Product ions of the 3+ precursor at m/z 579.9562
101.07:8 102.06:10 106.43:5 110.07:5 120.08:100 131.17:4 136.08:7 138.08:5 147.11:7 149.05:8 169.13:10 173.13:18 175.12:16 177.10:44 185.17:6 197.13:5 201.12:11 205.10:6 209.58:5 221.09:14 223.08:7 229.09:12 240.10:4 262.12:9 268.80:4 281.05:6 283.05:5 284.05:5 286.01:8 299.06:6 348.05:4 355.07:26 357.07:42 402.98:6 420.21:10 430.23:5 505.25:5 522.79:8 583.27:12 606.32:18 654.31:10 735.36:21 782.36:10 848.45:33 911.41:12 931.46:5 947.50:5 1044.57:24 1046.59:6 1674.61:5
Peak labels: y1 (175.12); y4 (606.32); y5 (735.36); y6 (848.45); y8 (1044.57); y8^2 (522.79); b2 (205.10); b13^2 (782.36); a2 (177.10); internal-PV-28 (169.13); internal-PV (197.13); internal-NN (229.09); internal-FN (262.12); E immonium (102.06); H immonium (110.07); F immonium (120.08)
Call: GFFNNNPVIEFFHR, secure
PTMs: none; Monoisotopic mass: 1736.8423 Da; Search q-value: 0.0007; Taxon: Saccharomyces cerevisiae; Stretches of unproven order: G1-F2, F3-N6, P7-V8, F11-H13

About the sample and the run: Derived from Saccharomyces cerevisiae. Sample details: material: mitochondria; genotype: fmp40 deletion; method: Orbitrap Exploris 480, DDA positive mode. Digested with trypsin. Fragmented using HCD.